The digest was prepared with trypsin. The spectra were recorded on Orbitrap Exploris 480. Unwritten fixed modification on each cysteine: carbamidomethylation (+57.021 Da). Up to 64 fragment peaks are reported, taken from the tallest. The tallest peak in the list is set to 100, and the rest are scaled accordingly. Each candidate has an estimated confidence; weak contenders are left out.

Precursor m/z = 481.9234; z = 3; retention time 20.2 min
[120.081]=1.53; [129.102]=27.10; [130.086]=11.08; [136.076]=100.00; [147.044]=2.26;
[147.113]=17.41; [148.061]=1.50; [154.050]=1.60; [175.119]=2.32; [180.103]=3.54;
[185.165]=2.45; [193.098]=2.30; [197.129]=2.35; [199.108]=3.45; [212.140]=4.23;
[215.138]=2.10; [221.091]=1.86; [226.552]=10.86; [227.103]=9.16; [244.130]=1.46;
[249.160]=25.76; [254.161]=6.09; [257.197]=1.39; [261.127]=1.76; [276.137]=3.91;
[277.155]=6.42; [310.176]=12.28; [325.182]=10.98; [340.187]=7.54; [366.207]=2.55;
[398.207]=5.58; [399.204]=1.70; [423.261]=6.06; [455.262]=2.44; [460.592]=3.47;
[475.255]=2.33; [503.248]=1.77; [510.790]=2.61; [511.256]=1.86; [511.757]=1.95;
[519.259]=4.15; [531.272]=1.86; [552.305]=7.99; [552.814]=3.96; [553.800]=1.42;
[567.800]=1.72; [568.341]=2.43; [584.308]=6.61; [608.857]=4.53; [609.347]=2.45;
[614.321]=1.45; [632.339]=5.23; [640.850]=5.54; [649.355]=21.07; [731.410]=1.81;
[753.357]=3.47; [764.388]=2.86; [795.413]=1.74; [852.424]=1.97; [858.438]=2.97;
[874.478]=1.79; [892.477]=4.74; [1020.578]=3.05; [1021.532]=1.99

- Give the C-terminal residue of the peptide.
  That is lysine (K).

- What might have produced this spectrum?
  {"YLM[+15.9949]KKDPELYK": "99%"}

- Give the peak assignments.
  147.113 → y1
310.176 → y2
423.261 → y3
552.305 → y4
649.355 → y5
325.182 → y5^2
764.388 → y6
1020.578 → y8
510.790 → y8^2
584.308 → y9^2
640.850 → y10^2
277.155 → b2
795.413 → b6
398.207 → b6^2
511.256 → b8^2
567.800 → b9^2
129.102 → y1-18
130.086 → y1-17
632.339 → y5-17
874.478 → y7-18
731.410 → b6-64
249.160 → a2
460.592 → parent-64^3
199.108 → internal PE-28
227.103 → internal PE
244.130 → internal KD
257.197 → internal KK
261.127 → internal LM[+15.9949]
276.137 → internal M[+15.9949]K
340.187 → internal PEL
503.248 → internal PELY
519.259 → internal M[+15.9949]KKD
136.076 → imm Y
511.757 → b8^2 iso1

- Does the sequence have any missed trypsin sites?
  2 altogether: after K4 and K5.

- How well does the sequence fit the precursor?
  The calculated value is m/z 481.9233, and the resulting error is +0.3 ppm.

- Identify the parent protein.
  Small ribosomal subunit protein uS15 (rpsO, A0ABX5QSQ4), residues 64 to 74.

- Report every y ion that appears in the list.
  y1, y2, y3, y4, y5, y6, y8, y9 and y10.